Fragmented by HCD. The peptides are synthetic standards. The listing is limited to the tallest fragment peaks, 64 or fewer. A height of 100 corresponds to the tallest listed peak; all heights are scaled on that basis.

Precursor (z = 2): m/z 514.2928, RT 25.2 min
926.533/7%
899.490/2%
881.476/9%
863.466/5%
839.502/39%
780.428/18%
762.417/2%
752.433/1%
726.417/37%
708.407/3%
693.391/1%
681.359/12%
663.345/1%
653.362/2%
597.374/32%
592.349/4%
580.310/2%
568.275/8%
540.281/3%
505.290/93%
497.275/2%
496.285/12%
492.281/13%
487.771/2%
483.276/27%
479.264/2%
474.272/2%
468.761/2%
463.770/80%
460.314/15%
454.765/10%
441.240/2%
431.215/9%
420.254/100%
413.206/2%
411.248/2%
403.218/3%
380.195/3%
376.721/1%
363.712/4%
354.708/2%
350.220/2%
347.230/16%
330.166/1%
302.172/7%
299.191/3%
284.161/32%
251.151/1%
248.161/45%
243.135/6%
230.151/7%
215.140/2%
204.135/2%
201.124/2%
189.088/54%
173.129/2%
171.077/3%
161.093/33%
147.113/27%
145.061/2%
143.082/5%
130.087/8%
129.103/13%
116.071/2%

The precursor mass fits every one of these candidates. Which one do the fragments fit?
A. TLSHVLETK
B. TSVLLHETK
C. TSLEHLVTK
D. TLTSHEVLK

TSLEHLVTK, choice C. A count of matched b and y ions gives 11 for A, 10 for B, 20 for C and 8 for D.

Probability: 99%
Explained peaks: 147.113 [y1] | 248.161 [y2] | 347.230 [y3] | 460.314 [y4] | 597.374 [y5] | 299.191 [y5++] | 726.417 [y6] | 363.712 [y6++] | 839.502 [y7] | 420.254 [y7++] | 926.533 [y8] | 463.770 [y8++] | 189.088 [b2] | 302.172 [b3] | 431.215 [b4] | 568.275 [b5] | 681.359 [b6] | 780.428 [b7] | 881.476 [b8] | 441.240 [b8++] | 129.103 [y1-H2O] | 130.087 [y1-NH3] | 230.151 [y2-H2O] | 708.407 [y6-H2O] | 354.708 [y6-H2O++] | 411.248 [y7-H2O++] | 454.765 [y8-H2O++] | 171.077 [b2-H2O] | 284.161 [b3-H2O] | 413.206 [b4-H2O] | 663.345 [b6-H2O] | 762.417 [b7-H2O] | 863.466 [b8-H2O] | 161.093 [a2] | 403.218 [a4] | 540.281 [a5] | 653.362 [a6] | 752.433 [a7] | 505.290 [precursor-H2O++] | 173.129 [internal SL-CO] | 201.124 [internal SL] | 215.140 [internal LE-CO] | 243.135 [internal LE] | 251.151 [internal HL] | 330.166 [internal SLE] | 350.220 [internal HLV] | 380.195 [internal LEH] | 479.264 [internal EHLV]